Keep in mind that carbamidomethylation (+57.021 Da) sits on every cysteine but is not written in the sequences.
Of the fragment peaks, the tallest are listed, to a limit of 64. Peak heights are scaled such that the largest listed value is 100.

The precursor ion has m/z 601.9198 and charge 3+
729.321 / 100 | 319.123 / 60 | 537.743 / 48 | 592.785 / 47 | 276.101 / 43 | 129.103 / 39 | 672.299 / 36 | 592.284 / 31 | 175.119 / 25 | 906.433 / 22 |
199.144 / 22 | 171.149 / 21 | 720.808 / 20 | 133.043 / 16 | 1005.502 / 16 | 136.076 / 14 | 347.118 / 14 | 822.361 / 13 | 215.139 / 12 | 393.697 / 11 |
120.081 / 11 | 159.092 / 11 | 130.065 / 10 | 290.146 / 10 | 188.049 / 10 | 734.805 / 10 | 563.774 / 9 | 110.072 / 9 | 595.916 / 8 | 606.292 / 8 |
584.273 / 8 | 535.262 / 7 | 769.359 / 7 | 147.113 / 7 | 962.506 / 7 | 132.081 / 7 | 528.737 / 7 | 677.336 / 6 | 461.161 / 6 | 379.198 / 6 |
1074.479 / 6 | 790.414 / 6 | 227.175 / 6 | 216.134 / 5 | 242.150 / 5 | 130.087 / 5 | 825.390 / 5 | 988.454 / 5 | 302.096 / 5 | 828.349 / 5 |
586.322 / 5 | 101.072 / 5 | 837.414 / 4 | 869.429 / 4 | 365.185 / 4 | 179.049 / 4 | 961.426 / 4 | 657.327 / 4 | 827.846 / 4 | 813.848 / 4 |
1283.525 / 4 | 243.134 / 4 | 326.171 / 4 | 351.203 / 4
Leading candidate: CWNCGGPWGPGREDR - 0.99
Modifications: only the fixed ones | Elemental formula: C75H106N26O23S2 | Monoisotopic mass: 1802.7366 Da | Mass error: +0.6 ppm | Explained intensity: 44% | From protein: Iron-sulfur cluster co-chaperone protein HscB (HSCB, Q8IWL3) | Protein positions: 41-55 | Taxon: Homo sapiens
Annotated peaks:
mz,ion
133.043,a1
159.092,imm. W
175.119,y1
290.146,y2
319.123,a2
347.118,b2
365.185,y6²⁺
393.697,y7²⁺
461.161,b3
535.262,y9²⁺
563.774,y10²⁺
592.284,y11²⁺
595.916,parent-H2O³⁺
672.299,y12²⁺
720.808,y13-NH3²⁺
729.321,y13²⁺
769.359,y7-NH3
813.848,y14-NH3²⁺
822.361,y14²⁺

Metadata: The sample was prepared from Homo sapiens. Sample conditions: material: bladder tissue; method: LC-MS/MS, Q Exactive HF. Digest: trypsin. Note that fragmentation was by HCD.